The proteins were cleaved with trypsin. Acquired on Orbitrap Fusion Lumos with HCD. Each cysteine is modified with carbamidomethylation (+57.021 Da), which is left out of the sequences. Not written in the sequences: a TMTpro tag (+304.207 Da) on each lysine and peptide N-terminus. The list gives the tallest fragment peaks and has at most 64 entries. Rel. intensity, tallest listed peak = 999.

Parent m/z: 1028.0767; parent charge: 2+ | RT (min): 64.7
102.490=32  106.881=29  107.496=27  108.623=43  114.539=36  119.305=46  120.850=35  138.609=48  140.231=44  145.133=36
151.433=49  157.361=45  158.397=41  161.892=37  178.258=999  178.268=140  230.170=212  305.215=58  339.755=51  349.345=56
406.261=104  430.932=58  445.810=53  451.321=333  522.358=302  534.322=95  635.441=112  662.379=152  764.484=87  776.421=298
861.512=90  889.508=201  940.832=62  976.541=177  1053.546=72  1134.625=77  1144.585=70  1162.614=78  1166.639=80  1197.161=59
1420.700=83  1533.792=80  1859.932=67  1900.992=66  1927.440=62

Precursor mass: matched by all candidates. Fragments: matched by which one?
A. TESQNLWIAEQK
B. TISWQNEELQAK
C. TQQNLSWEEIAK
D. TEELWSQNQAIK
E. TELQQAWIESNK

Answer: C

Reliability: confident
Assignments:
- y1, 451.321
- y2, 522.358
- b4, 776.421
- b5, 889.508
- b6, 976.541
- b3, 662.379
- y3, 635.441
- b1, 406.261
- b2, 534.322
- a5, 861.512
- y4, 764.484
- b9, 1420.700
- b10, 1533.792
- y7, 1166.639
- b7, 1162.614
- a7, 1134.625
- cleaved tag, 305.215